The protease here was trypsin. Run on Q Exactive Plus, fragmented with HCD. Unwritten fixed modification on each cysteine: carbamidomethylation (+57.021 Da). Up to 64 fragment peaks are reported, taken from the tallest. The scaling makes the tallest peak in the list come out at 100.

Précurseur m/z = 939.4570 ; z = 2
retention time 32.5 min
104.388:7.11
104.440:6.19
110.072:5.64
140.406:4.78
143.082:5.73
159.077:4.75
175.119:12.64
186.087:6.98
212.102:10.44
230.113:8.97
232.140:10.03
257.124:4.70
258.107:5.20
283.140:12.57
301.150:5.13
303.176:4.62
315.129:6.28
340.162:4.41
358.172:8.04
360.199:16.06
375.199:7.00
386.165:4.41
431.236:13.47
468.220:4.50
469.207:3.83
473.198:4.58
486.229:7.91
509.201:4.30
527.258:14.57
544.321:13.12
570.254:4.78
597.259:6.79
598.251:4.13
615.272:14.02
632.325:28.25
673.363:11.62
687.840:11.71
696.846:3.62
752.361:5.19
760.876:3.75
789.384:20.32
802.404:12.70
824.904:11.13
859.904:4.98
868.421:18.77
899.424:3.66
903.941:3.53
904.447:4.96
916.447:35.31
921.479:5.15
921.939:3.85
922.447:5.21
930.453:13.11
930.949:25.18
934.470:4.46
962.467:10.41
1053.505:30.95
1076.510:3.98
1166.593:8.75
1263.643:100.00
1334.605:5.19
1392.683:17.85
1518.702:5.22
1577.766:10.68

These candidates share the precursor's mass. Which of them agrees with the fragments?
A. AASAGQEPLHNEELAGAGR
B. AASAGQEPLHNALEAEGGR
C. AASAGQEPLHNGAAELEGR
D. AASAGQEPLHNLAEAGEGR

A
Matched b and y ions by option: 31 for A, 25 for B, 25 for C and 25 for D.

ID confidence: 99%
What each peak is:
- 110.072: H immonium
- 143.082: b2
- 159.077: AS internal
- 175.119: y1
- 186.087: GQ internal
- 212.102: b3-H2O
- 230.113: b3
- 232.140: y2
- 257.124: AGQ internal
- 258.107: QE internal
- 283.140: b4-H2O
- 301.150: b4
- 303.176: y3
- 315.129: GQE internal
- 340.162: b5-H2O
- 358.172: b5
- 360.199: y4
- 386.165: AGQE internal
- 431.236: y5
- 468.220: b6-H2O
- 469.207: b6-NH3
- 486.229: b6
- 527.258: y10++
- 544.321: y6
- 597.259: b7-H2O
- 598.251: b7-NH3
- 615.272: b7
- 632.325: y12++
- 673.363: y7
- 687.840: y13-H2O++
- 696.846: y13++
- 752.361: y14-NH3++
- 760.876: y14++
- 789.384: y15++
- 802.404: y8
- 824.904: y16++
- 859.904: y17-NH3++
- 868.421: y17++
- 899.424: y9-NH3
- 903.941: y18++
- 904.447: y18++ iso1
- 916.447: y9
- 930.453: precursor-H2O++
- 930.949: precursor-NH3++
- 934.470: a10
- 962.467: b10
- 1053.505: y10
- 1076.510: b11
- 1166.593: y11
- 1263.643: y12
- 1334.605: b13
- 1392.683: y13
- 1577.766: y15